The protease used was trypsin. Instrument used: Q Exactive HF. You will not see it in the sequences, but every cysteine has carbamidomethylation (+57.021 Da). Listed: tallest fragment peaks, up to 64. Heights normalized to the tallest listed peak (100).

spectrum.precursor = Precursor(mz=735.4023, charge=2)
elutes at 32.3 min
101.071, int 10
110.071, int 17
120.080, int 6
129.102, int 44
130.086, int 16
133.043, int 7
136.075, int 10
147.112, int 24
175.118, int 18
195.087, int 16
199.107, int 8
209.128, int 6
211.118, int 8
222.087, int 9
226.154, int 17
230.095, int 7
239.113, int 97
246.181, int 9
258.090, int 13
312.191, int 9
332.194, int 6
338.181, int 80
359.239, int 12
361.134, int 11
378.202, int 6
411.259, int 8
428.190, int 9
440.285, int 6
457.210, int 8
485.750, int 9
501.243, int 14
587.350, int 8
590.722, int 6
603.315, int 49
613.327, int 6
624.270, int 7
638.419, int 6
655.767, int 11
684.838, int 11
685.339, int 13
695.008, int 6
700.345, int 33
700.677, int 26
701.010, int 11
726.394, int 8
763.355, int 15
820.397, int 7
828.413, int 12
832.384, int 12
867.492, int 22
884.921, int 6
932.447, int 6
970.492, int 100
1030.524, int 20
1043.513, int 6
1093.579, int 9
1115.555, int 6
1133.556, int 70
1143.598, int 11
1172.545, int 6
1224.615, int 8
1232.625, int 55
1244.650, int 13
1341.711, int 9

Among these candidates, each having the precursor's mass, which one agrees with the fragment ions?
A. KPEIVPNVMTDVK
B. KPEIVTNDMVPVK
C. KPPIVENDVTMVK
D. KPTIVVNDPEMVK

D

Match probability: 99%
Identified fragments:
ion	m/z
y5	603.315
y1-H2O	129.102
y1	147.112
b8	867.492
y9	1030.524
b2	226.154
y1-NH3	130.086
y11	1244.650
y7	832.384
y10	1143.598
b10	1093.579
y12	1341.711
y2	246.181
internal PTI	312.191
internal PTIV	411.259
b11	1224.615
internal PEMV	457.210
prec-H2O(2+)	726.394
b2-NH3	209.128
b6	638.419
b4	440.285